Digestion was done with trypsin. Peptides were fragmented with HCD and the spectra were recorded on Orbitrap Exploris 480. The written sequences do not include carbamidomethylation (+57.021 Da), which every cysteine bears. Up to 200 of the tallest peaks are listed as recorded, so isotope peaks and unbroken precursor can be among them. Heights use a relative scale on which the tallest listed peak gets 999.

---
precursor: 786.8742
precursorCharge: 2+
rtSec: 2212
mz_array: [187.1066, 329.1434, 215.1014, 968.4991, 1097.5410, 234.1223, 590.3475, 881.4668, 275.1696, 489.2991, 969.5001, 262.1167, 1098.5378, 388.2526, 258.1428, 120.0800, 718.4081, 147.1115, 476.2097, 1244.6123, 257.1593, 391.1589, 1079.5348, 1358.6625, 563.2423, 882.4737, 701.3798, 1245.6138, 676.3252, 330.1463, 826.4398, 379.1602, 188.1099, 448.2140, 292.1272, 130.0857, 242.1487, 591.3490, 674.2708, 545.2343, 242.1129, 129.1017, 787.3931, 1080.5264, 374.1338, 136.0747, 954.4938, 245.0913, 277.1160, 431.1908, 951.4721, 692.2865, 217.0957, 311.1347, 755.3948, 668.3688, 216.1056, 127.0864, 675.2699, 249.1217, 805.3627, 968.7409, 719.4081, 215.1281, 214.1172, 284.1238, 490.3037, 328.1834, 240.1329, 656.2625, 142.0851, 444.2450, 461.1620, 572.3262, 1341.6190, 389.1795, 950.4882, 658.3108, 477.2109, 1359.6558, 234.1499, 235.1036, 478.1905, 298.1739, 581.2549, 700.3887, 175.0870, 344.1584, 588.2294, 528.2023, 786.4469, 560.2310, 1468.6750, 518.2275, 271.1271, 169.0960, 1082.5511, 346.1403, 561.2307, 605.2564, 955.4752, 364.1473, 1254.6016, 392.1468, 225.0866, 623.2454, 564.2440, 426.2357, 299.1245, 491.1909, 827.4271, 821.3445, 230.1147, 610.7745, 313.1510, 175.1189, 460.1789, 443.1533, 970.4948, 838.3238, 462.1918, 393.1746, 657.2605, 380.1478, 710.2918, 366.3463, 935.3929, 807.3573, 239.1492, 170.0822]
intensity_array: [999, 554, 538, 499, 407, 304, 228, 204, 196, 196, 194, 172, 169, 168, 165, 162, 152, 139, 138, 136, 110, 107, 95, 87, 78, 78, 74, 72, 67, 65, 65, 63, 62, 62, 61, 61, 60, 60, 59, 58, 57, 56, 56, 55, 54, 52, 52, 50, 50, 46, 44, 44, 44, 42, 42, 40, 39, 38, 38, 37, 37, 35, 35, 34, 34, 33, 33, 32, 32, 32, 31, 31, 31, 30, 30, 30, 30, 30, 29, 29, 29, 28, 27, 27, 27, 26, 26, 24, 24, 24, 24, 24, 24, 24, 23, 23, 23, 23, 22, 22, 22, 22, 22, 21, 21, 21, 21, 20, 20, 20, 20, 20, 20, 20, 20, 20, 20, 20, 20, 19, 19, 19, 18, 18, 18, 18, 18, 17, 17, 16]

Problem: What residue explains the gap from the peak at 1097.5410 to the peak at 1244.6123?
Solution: Between the peaks lies a gap of 147.0713, matching phenylalanine (F), for which the residue mass is 147.0684.

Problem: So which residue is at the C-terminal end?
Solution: Lysine [K].

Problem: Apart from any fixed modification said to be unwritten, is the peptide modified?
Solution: No reportable modification.

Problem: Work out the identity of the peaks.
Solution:
m/z 120.0800: immonium F
m/z 129.1017: y(1)-H2O
m/z 130.0857: y(1)-NH3
m/z 136.0747: immonium Y
m/z 147.1115: y(1)
m/z 187.1066: a(2)
m/z 188.1099: a(2) iso1
m/z 214.1172: int. VN
m/z 215.1014: b(2)
m/z 216.1056: b(2) iso1
m/z 234.1223: int. NF-CO
m/z 242.1487: int. IQ
m/z 249.1217: int. FE-CO
m/z 257.1593: y(2)-H2O
m/z 258.1428: y(2)-NH3
m/z 262.1167: int. NF
m/z 275.1696: y(2)
m/z 277.1160: int. FE
m/z 292.1272: int. YQ
m/z 311.1347: b(3)-H2O
m/z 329.1434: b(3)
m/z 330.1463: b(3) iso1
m/z 346.1403: int. FES-H2O
m/z 364.1473: int. FES
m/z 379.1602: int. SYQ
m/z 388.2526: y(3)
m/z 391.1589: int. NFE
m/z 393.1746: int. YQT
m/z 444.2450: int. QTTI
m/z 448.2140: a(4)
m/z 476.2097: b(4)
m/z 477.2109: b(4) iso1
m/z 478.1905: int. NFES
m/z 489.2991: y(4)
m/z 490.3037: y(4) iso1
m/z 588.2294: b(5)-NH3
m/z 590.3475: y(5)
m/z 591.3490: y(5) iso1
m/z 605.2564: b(5)
m/z 674.2708: b(6)-H2O
m/z 675.2699: b(6)-H2O iso1
m/z 692.2865: b(6)
m/z 700.3887: y(6)-H2O
m/z 701.3798: y(6)-NH3
m/z 718.4081: y(6)
m/z 719.4081: y(6) iso1
m/z 838.3238: b(7)-NH3
m/z 881.4668: y(7)
m/z 882.4737: y(7) iso1
m/z 950.4882: y(8)-H2O
m/z 951.4721: y(8)-NH3
m/z 968.4991: y(8)
m/z 969.5001: y(8) iso1
m/z 970.4948: y(8) iso2
m/z 1079.5348: y(9)-H2O
m/z 1097.5410: y(9)
m/z 1098.5378: y(9) iso1
m/z 1244.6123: y(10)
m/z 1245.6138: y(10) iso1
m/z 1341.6190: y(11)-NH3
m/z 1358.6625: y(11)
m/z 1359.6558: y(11) iso1

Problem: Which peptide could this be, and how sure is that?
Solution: DVNFESYQTTIQK
Chance of being right: 99%

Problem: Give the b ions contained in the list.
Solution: b2, b3, b4, b5 and b6.

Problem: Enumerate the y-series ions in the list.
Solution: y1, y2, y3, y4, y5, y6, y7, y8, y9, y10 and y11.

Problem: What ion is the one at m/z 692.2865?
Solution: It is b(6) at m/z 692.2865: the first 6 residues (DVNFES), charge 1+.

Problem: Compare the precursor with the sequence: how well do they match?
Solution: The calculated m/z is 786.8807, so the error is -8.2 ppm.